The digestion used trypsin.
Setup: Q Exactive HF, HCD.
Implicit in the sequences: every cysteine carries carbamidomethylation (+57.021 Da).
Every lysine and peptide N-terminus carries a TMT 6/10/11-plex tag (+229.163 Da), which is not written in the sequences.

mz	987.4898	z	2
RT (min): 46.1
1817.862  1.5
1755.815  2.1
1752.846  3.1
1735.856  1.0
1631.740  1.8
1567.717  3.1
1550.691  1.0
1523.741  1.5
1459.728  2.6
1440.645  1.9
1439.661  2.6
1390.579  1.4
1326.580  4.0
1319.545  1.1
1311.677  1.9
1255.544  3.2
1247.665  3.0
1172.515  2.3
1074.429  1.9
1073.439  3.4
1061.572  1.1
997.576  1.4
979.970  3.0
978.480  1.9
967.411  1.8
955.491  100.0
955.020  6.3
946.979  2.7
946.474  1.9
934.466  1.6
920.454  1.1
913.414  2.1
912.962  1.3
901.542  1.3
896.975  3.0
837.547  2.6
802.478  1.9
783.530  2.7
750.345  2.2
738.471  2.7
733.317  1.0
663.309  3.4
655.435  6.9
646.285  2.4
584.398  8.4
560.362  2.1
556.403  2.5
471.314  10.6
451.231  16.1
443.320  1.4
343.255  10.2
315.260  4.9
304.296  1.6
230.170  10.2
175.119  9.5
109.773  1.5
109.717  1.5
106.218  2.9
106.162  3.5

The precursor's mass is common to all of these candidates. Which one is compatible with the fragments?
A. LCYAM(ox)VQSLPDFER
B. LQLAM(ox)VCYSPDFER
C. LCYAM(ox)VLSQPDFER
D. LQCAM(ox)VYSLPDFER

Candidate B, LQLAM(ox)VCYSPDFER. b and y ions with a match: 7 for A, 19 for B, 7 for C and 8 for D.

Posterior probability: 99%
Peak labels: 955.491 -> prec-CH4SO++, 451.231 -> y3, 471.314 -> b2, 230.170 -> cleaved tag, 343.255 -> b1, 175.119 -> y1, 584.398 -> b3, 655.435 -> b4, 315.260 -> a1, 1326.580 -> y11-CH4SO, 663.309 -> y5, 1073.439 -> y8, 1255.544 -> y10-CH4SO, 1567.717 -> y13-CH4SO, 1247.665 -> b9-CH4SO, 738.471 -> b5-CH4SO, 837.547 -> b6-CH4SO, 1439.661 -> y12-CH4SO, 556.403 -> a3, 646.285 -> y5-NH3, 1172.515 -> y9, 750.345 -> y6, 913.414 -> y7, 978.480 -> prec-H2O++, 802.478 -> b5, 1311.677 -> b9, 1631.740 -> y13, 1523.741 -> b11, 997.576 -> b7-CH4SO, 443.320 -> a2, 1390.579 -> y11, 901.542 -> b6, 1319.545 -> y10, 1061.572 -> b7, 733.317 -> y6-NH3, 1735.856 -> b13-CH4SO